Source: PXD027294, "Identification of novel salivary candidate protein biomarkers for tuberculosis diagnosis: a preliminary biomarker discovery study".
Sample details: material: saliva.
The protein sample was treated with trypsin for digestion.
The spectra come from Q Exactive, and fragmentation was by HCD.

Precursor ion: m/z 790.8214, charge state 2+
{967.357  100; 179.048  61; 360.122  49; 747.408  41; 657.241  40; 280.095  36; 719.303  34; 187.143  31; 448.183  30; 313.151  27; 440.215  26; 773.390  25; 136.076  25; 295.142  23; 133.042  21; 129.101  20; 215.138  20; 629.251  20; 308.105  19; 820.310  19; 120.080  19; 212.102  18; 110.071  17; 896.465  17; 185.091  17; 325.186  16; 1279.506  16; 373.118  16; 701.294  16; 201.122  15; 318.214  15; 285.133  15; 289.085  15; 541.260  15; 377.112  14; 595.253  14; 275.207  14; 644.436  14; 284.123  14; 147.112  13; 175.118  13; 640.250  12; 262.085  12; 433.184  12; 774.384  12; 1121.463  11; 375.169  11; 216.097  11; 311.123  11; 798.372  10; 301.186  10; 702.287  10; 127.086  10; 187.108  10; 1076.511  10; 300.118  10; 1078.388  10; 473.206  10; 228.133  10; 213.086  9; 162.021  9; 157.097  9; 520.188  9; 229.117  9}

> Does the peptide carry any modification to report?
Yes. Modification(s): carbamidomethylation on C8.

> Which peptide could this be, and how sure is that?
VSDPSQPC(cam)DFHYE - high, 99%

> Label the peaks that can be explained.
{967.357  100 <y7>; 179.048  61 <unassigned>; 360.122  49 <unassigned>; 747.408  41 <unassigned>; 657.241  40 <internal-PC(cam)DFH>; 280.095  36 <unassigned>; 719.303  34 <unassigned>; 187.143  31 <unassigned>; 448.183  30 <y3>; 313.151  27 <internal-PSQ>; 440.215  26 <unassigned>; 773.390  25 <unassigned>; 136.076  25 <immonium Y>; 295.142  23 <internal-PSQ-H2O>; 133.042  21 <immonium C(cam)>; 129.101  20 <unassigned>; 215.138  20 <unassigned>; 629.251  20 <unassigned>; 308.105  19 <unassigned>; 820.310  19 <internal-PC(cam)DFHY>; 120.080  19 <immonium F>; 212.102  18 <unassigned>; 110.071  17 <immonium H>; 896.465  17 <unassigned>; 185.091  17 <unassigned>; 325.186  16 <unassigned>; 1279.506  16 <y10>; 373.118  16 <internal-PC(cam)D>; 701.294  16 <unassigned>; 201.122  15 <unassigned>; 318.214  15 <unassigned>; 285.133  15 <unassigned>; 289.085  15 <unassigned>; 541.260  15 <unassigned>; 377.112  14 <unassigned>; 595.253  14 <y4>; 275.207  14 <unassigned>; 644.436  14 <unassigned>; 284.123  14 <b3-H2O>; 147.112  13 <unassigned>; 175.118  13 <unassigned>; 640.250  12 <y10++>; 262.085  12 <unassigned>; 433.184  12 <unassigned>; 774.384  12 <unassigned>; 1121.463  11 <unassigned>; 375.169  11 <unassigned>; 216.097  11 <unassigned>; 311.123  11 <y2>; 798.372  10 <unassigned>; 301.186  10 <unassigned>; 702.287  10 <unassigned>; 127.086  10 <unassigned>; 187.108  10 <b2>; 1076.511  10 <unassigned>; 300.118  10 <internal-SDP>; 1078.388  10 <y8-NH3>; 473.206  10 <unassigned>; 228.133  10 <unassigned>; 213.086  9 <unassigned>; 162.021  9 <unassigned>; 157.097  9 <unassigned>; 520.188  9 <internal-PC(cam)DF>; 229.117  9 <unassigned>}

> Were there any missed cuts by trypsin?
None.

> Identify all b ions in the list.
b2.

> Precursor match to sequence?
A theoretical m/z of 790.8197 puts the error at +2.1 ppm.

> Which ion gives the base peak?
Assignment for m/z 967.357: y7, i.e. the last 7 residues (PCDFHYE), charge 1+.